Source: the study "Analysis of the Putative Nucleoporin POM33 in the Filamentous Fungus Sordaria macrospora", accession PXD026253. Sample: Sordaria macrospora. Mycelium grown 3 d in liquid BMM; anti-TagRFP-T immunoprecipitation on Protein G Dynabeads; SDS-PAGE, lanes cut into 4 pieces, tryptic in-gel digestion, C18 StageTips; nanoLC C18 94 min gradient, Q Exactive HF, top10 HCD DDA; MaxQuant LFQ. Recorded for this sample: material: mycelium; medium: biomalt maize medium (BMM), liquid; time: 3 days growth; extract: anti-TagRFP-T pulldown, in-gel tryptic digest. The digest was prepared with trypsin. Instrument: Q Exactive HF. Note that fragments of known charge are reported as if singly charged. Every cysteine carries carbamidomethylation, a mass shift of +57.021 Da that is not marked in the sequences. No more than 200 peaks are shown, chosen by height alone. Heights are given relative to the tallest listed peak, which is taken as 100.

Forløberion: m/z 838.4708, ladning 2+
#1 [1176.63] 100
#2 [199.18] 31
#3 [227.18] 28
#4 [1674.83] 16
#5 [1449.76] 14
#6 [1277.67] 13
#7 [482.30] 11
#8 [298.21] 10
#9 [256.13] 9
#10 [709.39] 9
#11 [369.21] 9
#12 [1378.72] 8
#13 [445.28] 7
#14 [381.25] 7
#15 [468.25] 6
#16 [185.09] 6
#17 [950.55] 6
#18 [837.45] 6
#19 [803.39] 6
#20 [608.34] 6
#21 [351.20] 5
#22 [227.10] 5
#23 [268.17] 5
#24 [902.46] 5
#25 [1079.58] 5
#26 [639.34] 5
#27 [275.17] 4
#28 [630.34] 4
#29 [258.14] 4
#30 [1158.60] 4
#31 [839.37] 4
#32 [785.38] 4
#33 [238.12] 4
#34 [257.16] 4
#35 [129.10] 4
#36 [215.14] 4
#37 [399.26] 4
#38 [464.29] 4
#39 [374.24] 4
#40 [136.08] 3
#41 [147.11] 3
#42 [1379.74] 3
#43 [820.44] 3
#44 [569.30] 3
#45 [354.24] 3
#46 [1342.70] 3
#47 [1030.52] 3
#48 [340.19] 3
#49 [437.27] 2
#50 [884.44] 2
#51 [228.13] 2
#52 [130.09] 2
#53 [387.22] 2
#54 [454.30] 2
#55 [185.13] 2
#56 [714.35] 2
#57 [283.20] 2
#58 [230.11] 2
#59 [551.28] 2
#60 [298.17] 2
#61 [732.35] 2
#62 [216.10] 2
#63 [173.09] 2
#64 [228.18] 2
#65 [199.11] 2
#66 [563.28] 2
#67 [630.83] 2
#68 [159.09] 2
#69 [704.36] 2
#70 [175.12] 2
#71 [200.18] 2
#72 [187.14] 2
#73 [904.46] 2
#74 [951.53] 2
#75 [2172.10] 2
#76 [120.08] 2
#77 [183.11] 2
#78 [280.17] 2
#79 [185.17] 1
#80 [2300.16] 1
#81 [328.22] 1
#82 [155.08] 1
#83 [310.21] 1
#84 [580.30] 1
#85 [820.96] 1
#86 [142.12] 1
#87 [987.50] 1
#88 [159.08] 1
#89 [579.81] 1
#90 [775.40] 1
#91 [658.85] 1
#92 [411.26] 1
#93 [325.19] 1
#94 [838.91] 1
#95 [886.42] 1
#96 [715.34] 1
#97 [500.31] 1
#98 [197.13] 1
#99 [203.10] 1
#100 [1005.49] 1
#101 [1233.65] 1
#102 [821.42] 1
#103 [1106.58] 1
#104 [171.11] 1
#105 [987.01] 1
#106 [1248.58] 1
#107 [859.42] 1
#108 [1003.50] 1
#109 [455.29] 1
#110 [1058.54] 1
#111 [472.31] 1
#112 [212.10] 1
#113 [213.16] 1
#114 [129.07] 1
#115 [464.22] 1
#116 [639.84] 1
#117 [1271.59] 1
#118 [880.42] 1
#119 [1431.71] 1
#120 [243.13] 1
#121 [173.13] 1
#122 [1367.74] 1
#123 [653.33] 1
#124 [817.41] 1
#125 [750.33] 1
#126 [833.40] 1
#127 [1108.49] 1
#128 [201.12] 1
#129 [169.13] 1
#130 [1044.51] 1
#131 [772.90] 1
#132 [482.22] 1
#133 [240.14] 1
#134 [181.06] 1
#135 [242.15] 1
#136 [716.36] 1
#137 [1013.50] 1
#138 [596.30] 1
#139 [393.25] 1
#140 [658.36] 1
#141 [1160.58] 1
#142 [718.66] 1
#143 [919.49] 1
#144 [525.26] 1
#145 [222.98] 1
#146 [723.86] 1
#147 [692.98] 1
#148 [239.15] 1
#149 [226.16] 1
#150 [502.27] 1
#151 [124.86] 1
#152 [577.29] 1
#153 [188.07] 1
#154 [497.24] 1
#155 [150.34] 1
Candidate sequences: {"LIATTPELQTYAVQK": "99%"}
Modified residues: none
Calculated mass: 1674.9192 Da
Matched intensity: 65%
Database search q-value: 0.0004
From protein: AP-1 complex subunit gamma (SMACR_04465, A0A8S8ZWY4)
Position in protein: 449-463
Organism: Sordaria macrospora
Stretches of unproven order: E7-Q9
Matched peaks: 129.10: y1-H2O | 130.09: y1-NH3 | 136.08: imm(Y) | 147.11: y1 | 155.08: int AT-H2O | 171.11: int AV | 173.09: int AT | 185.09: int TT-H2O | 185.13: int IA | 199.11: int TP | 199.18: a2 | 200.18: a2+i | 203.10: int TT | 212.10: int QT-H2O | 215.14: int EL-CO | 227.10: int PE | 227.18: b2 | 228.13: int VQ | 228.18: b2+i | 230.11: int QT | 242.15: int LQ | 243.13: int EL | 257.16: y2-H2O | 258.14: y2-NH3 | 275.17: y2 | 298.21: b3 | 340.19: int PEL | 374.24: y3 | 381.25: b4-H2O | 387.22: int IATT | 399.26: b4 | 445.28: y4 | 468.25: int PELQ | 472.31: a5 | 482.30: b5-H2O | 500.31: b5 | 569.30: int PELQT | 579.81: y10-H2O^2 | 580.30: y10-NH3^2 | 608.34: y5 | 630.34: y11-H2O^2 | 639.34: y11^2 | 709.39: y6 | 732.35: int PELQTY | 1079.58: y9 | 1176.63: y10 | 1277.67: y11 | 1378.72: y12 | 1449.76: y13